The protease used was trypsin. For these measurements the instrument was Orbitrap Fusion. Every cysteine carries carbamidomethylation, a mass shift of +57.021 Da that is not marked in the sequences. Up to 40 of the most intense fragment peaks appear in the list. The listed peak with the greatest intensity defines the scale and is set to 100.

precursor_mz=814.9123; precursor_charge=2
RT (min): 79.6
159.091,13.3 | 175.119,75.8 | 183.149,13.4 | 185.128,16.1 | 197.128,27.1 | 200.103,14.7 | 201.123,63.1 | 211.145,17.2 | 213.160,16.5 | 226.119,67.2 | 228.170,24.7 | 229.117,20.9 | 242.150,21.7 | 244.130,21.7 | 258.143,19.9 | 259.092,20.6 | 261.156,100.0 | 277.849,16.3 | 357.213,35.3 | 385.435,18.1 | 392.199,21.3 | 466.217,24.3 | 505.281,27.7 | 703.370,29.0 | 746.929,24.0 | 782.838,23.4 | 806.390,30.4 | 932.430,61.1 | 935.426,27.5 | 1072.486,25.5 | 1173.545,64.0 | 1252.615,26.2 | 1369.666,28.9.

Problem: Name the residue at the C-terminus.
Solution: It is lysine (K).

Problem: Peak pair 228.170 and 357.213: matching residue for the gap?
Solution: Gap 129.043: glutamate (E), residue mass 129.043.

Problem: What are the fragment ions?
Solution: 261.156 (y2); 392.199 (y3); 505.281 (y4); 806.390 (y6); 935.426 (y7); 1072.486 (y8); 1173.545 (y9); 228.170 (b2); 357.213 (b3); 244.130 (y2-NH3); 211.145 (b2-NH3); 159.091 (imm W)

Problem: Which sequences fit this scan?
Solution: VKEVTHEWDLMNK
Confidence: firm, 99%

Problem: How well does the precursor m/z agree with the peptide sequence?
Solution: Calculation gives m/z 814.9087, hence an error of +4.4 ppm.

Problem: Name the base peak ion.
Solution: The peak at m/z 261.156 comes from y2, that is, the last 2 residues (NK), charge 1+.

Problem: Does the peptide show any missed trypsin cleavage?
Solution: Cleavage did not occur after K2; the total is 1.